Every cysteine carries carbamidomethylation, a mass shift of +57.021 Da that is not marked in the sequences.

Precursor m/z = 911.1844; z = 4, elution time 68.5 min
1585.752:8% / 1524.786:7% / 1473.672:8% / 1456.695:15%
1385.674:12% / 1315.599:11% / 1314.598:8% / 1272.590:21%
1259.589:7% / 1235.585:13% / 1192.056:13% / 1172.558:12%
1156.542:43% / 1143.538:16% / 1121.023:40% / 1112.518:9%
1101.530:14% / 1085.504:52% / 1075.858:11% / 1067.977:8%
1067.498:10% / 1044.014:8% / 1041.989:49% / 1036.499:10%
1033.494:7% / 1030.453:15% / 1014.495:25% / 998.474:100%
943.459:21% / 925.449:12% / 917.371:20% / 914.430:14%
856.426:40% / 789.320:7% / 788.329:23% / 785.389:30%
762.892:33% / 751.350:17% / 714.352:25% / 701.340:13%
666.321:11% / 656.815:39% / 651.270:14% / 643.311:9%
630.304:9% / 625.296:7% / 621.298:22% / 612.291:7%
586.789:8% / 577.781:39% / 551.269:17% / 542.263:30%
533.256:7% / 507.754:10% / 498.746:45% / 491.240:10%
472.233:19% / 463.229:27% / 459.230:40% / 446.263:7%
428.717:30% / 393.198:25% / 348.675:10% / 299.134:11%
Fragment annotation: y4 = 491.240, y5 +C = 651.270, y6 +H = 788.329, y7 +E = 917.371, y8 +L = 1030.453, y9 +L = 1143.538, y10 +E = 1272.590, y11 +L = 1385.674, y12 +A = 1456.695, y13 +E = 1585.752, y17^2 = 914.430, y19^2 +PA = 998.474, y20^2 +S = 1041.989, y21^2 +S = 1085.504, y22^2 +A = 1121.023, y23^2 +A = 1156.542, y24^2 +A = 1192.056, y25^2 +S = 1235.585, y27^2 +SA = 1314.598, b4 = 459.230, b6 +PS = 643.311, b7 +A = 714.352, b8 +A = 785.389, b8^2 = 393.198, b9 +A = 856.426, b9^2 = 428.717, b10 +S = 943.459, b10^2 = 472.233, b11 +A = 1014.495, b11^2 = 507.754, b12 +S = 1101.530, b12^2 = 551.269, b13 +A = 1172.558, b13^2 = 586.789, b14 +S = 1259.589, b14^2 = 630.304, b16^2 +AA = 701.340, y22-17^2 = 1112.518, b7-18^2 = 348.675, b10-18 = 925.449, b10-18^2 = 463.229, b11-18^2 = 498.746, b12-18^2 = 542.263, b13-18^2 = 577.781, b14-18^2 = 621.298, b15-18^2 = 656.815
Possible sequences:
  (+43.01)-RSTAPSAAASASASAAASSPAGGGAEALELLEHCGVCR: firm, 99%
Molecular formula: C146H241N49O56S2

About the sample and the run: The analysed material came from Homo sapiens. Conditions of this sample: strain: U2OS; treatment: hydroxyurea; time: 24 h; extract: His10-SUMO-2 conjugate purification (denaturing). Proteolysis: trypsin. Precursors were fragmented using HCD.